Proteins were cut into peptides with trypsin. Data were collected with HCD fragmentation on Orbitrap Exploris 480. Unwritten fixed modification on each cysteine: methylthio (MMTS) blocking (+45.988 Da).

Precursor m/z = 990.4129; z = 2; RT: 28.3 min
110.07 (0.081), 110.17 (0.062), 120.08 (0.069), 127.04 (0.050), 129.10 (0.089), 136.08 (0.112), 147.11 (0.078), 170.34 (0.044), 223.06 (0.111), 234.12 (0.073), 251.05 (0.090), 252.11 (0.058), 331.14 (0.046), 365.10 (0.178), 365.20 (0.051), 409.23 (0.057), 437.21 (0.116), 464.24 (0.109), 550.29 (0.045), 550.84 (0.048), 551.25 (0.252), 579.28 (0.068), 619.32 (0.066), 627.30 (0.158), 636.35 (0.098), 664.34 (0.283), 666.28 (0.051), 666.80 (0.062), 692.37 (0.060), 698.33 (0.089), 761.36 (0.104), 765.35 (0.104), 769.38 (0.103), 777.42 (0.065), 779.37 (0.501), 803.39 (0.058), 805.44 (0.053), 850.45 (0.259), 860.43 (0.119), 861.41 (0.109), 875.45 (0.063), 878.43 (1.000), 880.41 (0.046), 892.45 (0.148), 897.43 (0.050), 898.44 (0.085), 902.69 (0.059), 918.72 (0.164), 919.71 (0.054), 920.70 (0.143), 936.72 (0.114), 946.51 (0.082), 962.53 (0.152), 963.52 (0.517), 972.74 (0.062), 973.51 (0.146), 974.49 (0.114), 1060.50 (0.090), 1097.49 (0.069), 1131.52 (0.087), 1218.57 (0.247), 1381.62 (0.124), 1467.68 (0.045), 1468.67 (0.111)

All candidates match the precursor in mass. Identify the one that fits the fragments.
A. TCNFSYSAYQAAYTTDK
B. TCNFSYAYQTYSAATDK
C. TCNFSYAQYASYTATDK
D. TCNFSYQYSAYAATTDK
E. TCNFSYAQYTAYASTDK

Choose A, TCNFSYSAYQAAYTTDK. Count the b and y ions that match: 13 for A, 6 for B, 7 for C, 8 for D and 6 for E.

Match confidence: 99%
Fragment annotation: 1218.57 y11; 365.10 b3; 627.30 y5; 1381.62 y12; 136.08 immonium Y; 223.06 a2; 1468.67 y13; 464.24 y4; 769.38 y7; 251.05 b2; 1060.50 y9; 129.10 y1-H2O; 698.33 y6; 1131.52 y10; 147.11 y1; 120.08 immonium F; 897.43 y8; 880.41 y8-NH3